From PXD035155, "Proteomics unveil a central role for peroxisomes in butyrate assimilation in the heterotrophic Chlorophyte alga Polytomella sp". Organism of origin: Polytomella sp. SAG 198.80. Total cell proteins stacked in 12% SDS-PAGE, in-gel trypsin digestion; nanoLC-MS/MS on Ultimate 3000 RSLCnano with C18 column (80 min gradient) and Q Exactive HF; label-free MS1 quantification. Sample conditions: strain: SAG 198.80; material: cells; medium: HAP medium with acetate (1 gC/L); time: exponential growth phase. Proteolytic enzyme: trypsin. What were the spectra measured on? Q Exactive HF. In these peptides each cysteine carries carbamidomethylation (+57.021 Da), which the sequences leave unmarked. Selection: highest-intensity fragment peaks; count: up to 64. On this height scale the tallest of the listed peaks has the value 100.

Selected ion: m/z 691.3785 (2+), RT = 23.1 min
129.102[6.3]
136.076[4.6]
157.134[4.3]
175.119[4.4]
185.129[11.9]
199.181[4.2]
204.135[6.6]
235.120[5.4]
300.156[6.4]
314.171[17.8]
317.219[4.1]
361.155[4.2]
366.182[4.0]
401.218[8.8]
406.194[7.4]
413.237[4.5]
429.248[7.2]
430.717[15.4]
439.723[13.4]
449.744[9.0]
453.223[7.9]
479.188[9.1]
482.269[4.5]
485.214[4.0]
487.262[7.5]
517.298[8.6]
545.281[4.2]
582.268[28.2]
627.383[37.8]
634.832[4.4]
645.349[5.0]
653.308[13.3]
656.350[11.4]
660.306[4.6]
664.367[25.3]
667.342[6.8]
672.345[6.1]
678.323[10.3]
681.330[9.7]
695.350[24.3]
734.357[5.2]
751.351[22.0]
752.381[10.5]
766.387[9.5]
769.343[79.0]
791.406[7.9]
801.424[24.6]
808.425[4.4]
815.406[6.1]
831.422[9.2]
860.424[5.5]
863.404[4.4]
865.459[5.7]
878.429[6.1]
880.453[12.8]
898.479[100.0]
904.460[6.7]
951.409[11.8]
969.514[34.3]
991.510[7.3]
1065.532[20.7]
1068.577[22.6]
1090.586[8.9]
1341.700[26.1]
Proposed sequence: LAEVAPHFAEIGK - 99%
Modifications: none
Elemental formula: C64H100N16O18
Theoretical neutral mass: 1380.7402 Da
Cleavages seen: 10 of 12
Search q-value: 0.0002
Protein: 4Fe-4S Mo/W bis-MGD-type domain-containing protein (PPAR00522_LOCUS2517, A0A7S0YAQ0)
Position in protein: 375-387
Residues the ladder does not order: A9-E10, G12-K13
Interpreted peaks:
y1-H2O+	129.102
a2+	157.134
b2+	185.129
y2+	204.135
int AEV	300.156
b3+	314.171
y3+	317.219
y7++	401.218
b4+	413.237
y8++	449.744
int APHF	453.223
int HFAE	485.214
y5+	517.298
int PHFAE	582.268
y12++	634.832
y6+	664.367
int PHFAEI	695.350
y7+	801.424
b8+	865.459
y8+	898.479
y9+	969.514
b10+	1065.532
y10+	1068.577